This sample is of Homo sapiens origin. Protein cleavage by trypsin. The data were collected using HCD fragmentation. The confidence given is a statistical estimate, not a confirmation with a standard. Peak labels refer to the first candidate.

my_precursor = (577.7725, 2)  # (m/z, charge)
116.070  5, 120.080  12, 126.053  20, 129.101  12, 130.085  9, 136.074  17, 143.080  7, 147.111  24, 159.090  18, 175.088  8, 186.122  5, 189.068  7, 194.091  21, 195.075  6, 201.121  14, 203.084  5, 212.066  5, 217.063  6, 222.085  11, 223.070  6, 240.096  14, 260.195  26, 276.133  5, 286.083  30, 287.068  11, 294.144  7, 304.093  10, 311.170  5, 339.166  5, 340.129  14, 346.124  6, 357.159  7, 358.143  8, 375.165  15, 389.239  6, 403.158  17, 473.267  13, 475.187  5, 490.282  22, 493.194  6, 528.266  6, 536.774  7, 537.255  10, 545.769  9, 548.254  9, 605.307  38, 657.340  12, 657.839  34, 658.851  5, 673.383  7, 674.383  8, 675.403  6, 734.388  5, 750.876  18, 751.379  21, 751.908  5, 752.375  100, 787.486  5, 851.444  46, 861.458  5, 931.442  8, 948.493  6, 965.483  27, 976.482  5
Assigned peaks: {"147.111": "y1 +K", "260.195": "y2 +L", "389.239": "y3 +E", "490.282": "y4 +T", "605.307": "y5 +D", "752.375": "y6 +F", "851.444": "y7 +V", "965.483": "y8 +N", "304.093": "b2 +[Acetyl]-M[Oxidation]N", "403.158": "b3 +V", "129.101": "y1-H2O", "130.085": "y1-NH3", "240.096": "b2-CH4SO", "286.083": "b2-H2O", "287.068": "b2-NH3", "375.165": "a3", "545.769": "prec-CH4SO++", "120.080": "immonium F"}
Sequence: [Acetyl]-M[Oxidation]NVFDTELK
Confidence: 99%
Monoisotopic mass: 1153.5325 Da
Mass error: -1.8 ppm
Intensity explained: 50%
Backbone bonds with an ion: 8 of 8
Taxon: Homo sapiens